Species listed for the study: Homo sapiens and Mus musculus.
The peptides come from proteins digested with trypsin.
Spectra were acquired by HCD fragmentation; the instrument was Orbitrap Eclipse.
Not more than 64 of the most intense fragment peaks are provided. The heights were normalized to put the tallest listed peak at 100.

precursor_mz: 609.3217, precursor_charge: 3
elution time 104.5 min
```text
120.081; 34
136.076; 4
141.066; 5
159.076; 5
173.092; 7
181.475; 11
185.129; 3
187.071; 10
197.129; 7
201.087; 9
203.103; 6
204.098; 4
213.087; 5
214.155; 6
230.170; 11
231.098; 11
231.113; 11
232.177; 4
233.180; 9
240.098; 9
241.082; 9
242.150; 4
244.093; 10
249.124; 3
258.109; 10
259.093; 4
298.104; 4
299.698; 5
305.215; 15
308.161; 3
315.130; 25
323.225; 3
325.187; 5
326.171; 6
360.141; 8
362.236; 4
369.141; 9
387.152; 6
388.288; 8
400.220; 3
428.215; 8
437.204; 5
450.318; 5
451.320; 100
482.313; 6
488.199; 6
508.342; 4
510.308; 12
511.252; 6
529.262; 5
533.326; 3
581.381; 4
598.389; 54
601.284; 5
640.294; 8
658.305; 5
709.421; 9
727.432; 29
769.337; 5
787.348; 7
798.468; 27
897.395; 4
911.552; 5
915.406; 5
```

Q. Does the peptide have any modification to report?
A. Yes, the peptide is modified: a TMTpro tag on K13.

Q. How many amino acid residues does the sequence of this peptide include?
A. A total of 13 residues.

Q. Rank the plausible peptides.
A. ADQLTEEQIAEFK[TMTpro]
Estimated confidence: confident
Lower-ranked matches: none in contention

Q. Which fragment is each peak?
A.
y1 451.320
y2 598.389
immonium F 120.081
y3 727.432
y4 798.468
b3 315.130
cleaved tag 305.215
internal-TE 231.098
internal-DQ 244.093
b2 187.071
internal-EQ 258.109
y3-18 709.421
internal-AE 201.087
internal-EEQ-18 369.141
internal-EQ-18 240.098
internal-EE-18 241.082
b4 428.215
internal-TEE 360.141
b6-18 640.294
internal-AE-28 173.092
b7 787.348
internal-EEQ 387.152
internal-TE-28 203.103
internal-TEEQ 488.199
internal-QL-28 214.155
b5-18 511.252
y2^2 299.698
b7-18 769.337
b8 915.406
b5 529.262
y5 911.552
internal-TE-18 213.087
a2 159.076
b6 658.305
b8-18 897.395
internal-QL 242.150
internal-EE 259.093
b3-17 298.104
internal-IA 185.129
a4 400.220

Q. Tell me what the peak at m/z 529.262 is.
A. The ion b5 accounts for m/z 529.262: the first 5 residues (ADQLT), charge 1+.

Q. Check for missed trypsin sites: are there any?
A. None were missed.